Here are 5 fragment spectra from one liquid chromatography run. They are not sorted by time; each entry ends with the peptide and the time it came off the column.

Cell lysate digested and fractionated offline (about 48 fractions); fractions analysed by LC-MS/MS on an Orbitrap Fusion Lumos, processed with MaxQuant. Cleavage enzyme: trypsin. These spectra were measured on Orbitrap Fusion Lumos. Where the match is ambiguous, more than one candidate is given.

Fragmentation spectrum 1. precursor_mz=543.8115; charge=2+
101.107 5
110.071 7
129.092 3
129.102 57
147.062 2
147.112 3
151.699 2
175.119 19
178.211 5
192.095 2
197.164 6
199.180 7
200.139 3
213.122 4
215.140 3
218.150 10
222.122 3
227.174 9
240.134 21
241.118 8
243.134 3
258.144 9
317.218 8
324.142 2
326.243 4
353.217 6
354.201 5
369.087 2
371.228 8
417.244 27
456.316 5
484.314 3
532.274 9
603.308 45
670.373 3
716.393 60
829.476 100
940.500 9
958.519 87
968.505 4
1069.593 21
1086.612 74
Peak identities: 175.119 y1 +R, 417.244 y3 +LE, 532.274 y4 +D, 603.308 y5 +A, 716.393 y6 +L, 829.476 y7 +L, 958.519 y8 +E, 258.144 b2 +KE, 371.228 b3 +L, 484.314 b4 +L, 670.373 b6 +AD, 940.500 y8-H2O, 240.134 b2-H2O, 241.118 b2-NH3, 353.217 b3-H2O, 354.201 b3-NH3, 101.107 a1, 456.316 a4, 1086.612 p, 199.180 internal LL-CO, 215.140 internal EL-CO, 227.174 internal LL, 243.134 internal EL
Top hit: KELLADLER (99%)
Elution time: 7.6 minutes

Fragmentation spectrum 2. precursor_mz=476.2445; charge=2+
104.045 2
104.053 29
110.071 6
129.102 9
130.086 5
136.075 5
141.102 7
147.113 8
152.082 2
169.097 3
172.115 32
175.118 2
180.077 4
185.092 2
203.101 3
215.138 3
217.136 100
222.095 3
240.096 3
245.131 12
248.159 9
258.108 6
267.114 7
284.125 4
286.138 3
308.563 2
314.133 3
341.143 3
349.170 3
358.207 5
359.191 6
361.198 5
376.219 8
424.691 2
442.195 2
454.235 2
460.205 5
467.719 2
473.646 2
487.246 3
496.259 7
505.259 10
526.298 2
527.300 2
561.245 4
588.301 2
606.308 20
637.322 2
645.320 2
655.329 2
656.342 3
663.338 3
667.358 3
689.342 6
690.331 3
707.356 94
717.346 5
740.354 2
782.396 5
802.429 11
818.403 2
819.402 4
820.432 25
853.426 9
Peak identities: 147.113 y1 +K, 248.159 y2 +T, 376.219 y3 +Q, 505.259 y4 +E, 606.308 y5 +T, 707.356 y6 +T, 820.432 y7 +L, 245.131 b2 +ML, 129.102 y1-H2O, 130.086 y1-NH3, 358.207 y3-H2O, 359.191 y3-NH3, 487.246 y4-H2O, 588.301 y5-H2O, 689.342 y6-H2O, 690.331 y6-NH3, 802.429 y7-H2O, 217.136 a2, 185.092 internal TT-H2O, 203.101 internal TT, 215.138 internal LT, 240.096 internal EQ-H2O, 258.108 internal EQ, 460.205 internal TTEQ, 104.053 immonium M
Top hit: MLTTEQTK (99%)
Elution time: 3.8 minutes

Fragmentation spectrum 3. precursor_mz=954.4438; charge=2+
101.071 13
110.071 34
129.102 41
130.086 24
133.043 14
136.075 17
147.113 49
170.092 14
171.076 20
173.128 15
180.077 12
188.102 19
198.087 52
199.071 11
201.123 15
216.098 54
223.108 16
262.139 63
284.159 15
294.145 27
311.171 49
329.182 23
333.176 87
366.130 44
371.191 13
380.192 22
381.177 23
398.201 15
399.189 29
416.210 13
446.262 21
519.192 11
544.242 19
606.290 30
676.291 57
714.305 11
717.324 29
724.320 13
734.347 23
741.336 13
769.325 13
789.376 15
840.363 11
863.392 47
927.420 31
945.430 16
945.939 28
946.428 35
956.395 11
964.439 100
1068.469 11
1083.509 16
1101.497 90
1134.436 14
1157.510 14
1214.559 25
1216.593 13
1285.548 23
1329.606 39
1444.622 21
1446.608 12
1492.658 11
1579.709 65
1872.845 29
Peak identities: 147.113 y1 +K, 262.139 y2 +D, 333.176 y3 +A, 446.262 y4 +I, 606.290 y5 +C(+57.02), 734.347 y6 +Q, 863.392 y7 +E, 964.439 y8 +T, 1101.497 y9 +H, 1329.606 y11 +DL, 1492.658 y12 +Y, 1579.709 y13 +S, 216.098 b2 +QS, 329.182 b3 +I, 416.210 b4 +S, 129.102 y1-H2O, 130.086 y1-NH3, 717.324 y6-NH3, 946.428 y8-H2O, 198.087 b2-H2O, 199.071 b2-NH3, 311.171 b3-H2O, 398.201 b4-H2O, 399.189 b4-NH3, 676.291 b6-H2O, 789.376 b7-H2O, 927.420 b8-NH3, 1157.510 b10-NH3, 1444.622 b12-H2O, 101.071 a1, 188.102 a2, 945.430 p-H2O 2+, 173.128 internal SI-CO, 201.123 internal SI, 366.130 internal SYD, 110.071 immonium H, 133.043 immonium C(cam), 136.075 immonium Y, 945.939 p-H2O 2+ M+1
Top hit: QSISYDLHTEQC(+57.02)IADK (99%)
Elution time: 8.0 minutes

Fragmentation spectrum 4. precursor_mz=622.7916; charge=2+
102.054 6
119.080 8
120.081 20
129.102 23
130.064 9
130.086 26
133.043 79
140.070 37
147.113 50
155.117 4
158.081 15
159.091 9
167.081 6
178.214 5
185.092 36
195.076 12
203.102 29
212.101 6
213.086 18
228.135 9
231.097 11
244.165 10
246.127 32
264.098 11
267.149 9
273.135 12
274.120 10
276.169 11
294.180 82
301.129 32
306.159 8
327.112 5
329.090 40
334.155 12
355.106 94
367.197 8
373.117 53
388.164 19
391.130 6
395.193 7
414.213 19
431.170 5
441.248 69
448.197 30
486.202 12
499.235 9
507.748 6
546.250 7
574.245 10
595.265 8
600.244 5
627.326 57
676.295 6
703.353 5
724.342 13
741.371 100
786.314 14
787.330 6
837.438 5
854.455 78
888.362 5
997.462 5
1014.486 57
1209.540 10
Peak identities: 147.113 y1 +K, 294.180 y2 +F, 441.248 y3 +F, 627.326 y4 +W, 741.371 y5 +N, 854.455 y6 +L, 1014.486 y7 +C(+57.02), 507.748 y7 2+, 231.097 b2 +ET, 391.130 b3 +C(+57.02), 129.102 y1-H2O, 130.086 y1-NH3, 276.169 y2-H2O, 724.342 y5-NH3, 997.462 y7-NH3, 499.235 y7-NH3 2+, 213.086 b2-H2O, 373.117 b3-H2O, 486.202 b4-H2O, 600.244 b5-H2O, 102.054 a1, 203.102 a2, 228.135 internal LN, 246.127 internal C(+57.02)L-CO, 273.135 internal NW-CO, 274.120 internal C(+57.02)L, 301.129 internal NW, 306.159 internal WF-CO, 334.155 internal WF, 388.164 internal C(+57.02)LN, 414.213 internal LNW, 448.197 internal NWF, 574.245 internal C(+57.02)LNW, 595.265 internal NWFF, 120.081 immonium F, 133.043 immonium C(cam), 159.091 immonium W
Top hit: ETC(+57.02)LNWFFK (99%)
Elution time: 13.8 minutes

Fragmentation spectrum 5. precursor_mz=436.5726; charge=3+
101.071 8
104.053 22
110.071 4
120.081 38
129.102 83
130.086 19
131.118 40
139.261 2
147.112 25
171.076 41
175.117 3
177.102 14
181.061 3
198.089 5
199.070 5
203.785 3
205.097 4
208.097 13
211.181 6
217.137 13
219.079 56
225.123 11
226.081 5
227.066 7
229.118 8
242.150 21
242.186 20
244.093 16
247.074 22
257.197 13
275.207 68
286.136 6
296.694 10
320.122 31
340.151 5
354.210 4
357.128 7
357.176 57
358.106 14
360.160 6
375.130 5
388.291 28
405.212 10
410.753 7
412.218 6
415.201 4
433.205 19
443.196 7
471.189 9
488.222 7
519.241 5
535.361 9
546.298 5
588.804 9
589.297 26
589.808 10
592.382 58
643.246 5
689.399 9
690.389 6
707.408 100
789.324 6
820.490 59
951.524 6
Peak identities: 147.112 y1 +K, 275.207 y2 +K, 388.291 y3 +I, 535.361 y4 +F, 592.382 y5 +G, 296.694 y5 2+, 707.408 y6 +D, 354.210 y6 2+, 820.490 y7 +L, 410.753 y7 2+, 951.524 y8 +M, 242.150 b2 +LQ, 357.176 b3 +D, 488.222 b4 +M, 129.102 y1-H2O, 130.086 y1-NH3, 257.197 y2-H2O, 689.399 y6-H2O, 690.389 y6-NH3, 588.804 y10-H2O 2+, 589.297 y10-NH3 2+, 225.123 b2-NH3, 340.151 b3-NH3, 471.189 b4-NH3, 177.102 internal GF-CO, 205.097 internal GF, 219.079 internal DM-CO, 229.118 internal LD, 242.186 internal IK, 244.093 internal QD, 247.074 internal DM, 320.122 internal DGF, 360.160 internal DML, 375.130 internal QDM, 433.205 internal LDGF, 101.071 immonium Q, 104.053 immonium M, 120.081 immonium F
Top hit: LQDMLDGFIKK (99%)
Elution time: 11.0 minutes